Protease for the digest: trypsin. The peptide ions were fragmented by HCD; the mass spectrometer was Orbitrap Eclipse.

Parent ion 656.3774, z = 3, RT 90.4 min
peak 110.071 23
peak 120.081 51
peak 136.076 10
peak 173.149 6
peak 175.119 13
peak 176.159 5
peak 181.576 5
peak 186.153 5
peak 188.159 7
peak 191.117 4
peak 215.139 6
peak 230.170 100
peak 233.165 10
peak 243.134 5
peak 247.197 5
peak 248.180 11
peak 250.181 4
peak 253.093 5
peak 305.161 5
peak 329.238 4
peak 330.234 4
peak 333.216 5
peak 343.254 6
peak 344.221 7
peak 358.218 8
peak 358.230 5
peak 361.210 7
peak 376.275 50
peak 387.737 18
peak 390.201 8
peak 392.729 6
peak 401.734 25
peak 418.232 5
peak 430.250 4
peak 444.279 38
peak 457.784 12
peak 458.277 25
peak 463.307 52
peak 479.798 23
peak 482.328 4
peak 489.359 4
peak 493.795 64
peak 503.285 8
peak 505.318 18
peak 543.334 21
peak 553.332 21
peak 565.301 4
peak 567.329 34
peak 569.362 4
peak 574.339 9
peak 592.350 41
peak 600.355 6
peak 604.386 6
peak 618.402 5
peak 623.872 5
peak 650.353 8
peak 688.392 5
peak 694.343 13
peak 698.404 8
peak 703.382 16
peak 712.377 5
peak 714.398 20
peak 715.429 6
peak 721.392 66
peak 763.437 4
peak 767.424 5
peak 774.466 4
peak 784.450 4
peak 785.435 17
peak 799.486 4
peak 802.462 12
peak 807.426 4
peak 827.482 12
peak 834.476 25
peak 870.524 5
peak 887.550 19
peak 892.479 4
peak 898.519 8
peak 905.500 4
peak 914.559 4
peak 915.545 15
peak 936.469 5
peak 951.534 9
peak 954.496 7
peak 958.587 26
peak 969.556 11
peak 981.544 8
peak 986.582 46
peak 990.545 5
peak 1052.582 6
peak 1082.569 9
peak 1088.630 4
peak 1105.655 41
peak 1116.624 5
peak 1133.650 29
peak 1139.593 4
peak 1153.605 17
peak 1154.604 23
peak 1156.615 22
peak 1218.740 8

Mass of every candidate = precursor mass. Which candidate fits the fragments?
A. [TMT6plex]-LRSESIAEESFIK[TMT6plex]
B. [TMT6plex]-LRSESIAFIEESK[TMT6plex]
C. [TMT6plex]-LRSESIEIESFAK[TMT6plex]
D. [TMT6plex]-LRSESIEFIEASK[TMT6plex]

Select B ([TMT6plex]-LRSESIAFIEESK[TMT6plex]). Matched b and y ions stand at 14 for A, 21 for B, 10 for C and 11 for D.

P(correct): 99%
Peak annotations: intact tag = 230.170; y4 = 721.392; b7^2 = 493.795; y2 = 463.307; immonium F = 120.081; y1 = 376.275; b7 = 986.582; a8 = 1105.655; y3 = 592.350; b8^2 = 567.329; b8 = 1133.650; a7 = 958.587; y5 = 834.476; b6^2 = 458.277; b5^2 = 401.734; a6 = 887.550; b5-NH3 = 785.435; y4-H2O = 703.382; b6 = 915.545; b5 = 802.462; b7-NH3 = 969.556; y3-H2O = 574.339; y6 = 981.544; b4^2 = 358.218; b6-NH3 = 898.519; b4-NH3 = 698.404; int FIE = 390.201; int IE-CO = 215.139; b4 = 715.429; b1 = 343.254; y7 = 1052.582; b5-H2O^2 = 392.729; b10^2 = 688.392; b9^2 = 623.872; int IE = 243.134; b8-NH3 = 1116.624; a5 = 774.466; b2^2 = 250.181; b2-NH3 = 482.328; b5-H2O = 784.450; b3-NH3 = 569.362
Apparently also in the isolation window: [TMT6plex]-MGFEIEK[TMT6plex], charge 2, m/z 656.37; its peaks: b2 = 418.232; y2 = 505.318; b3 = 565.301; y3 = 618.402; b4 = 694.343; b5 = 807.426; b6 = 936.469; y6 = 951.534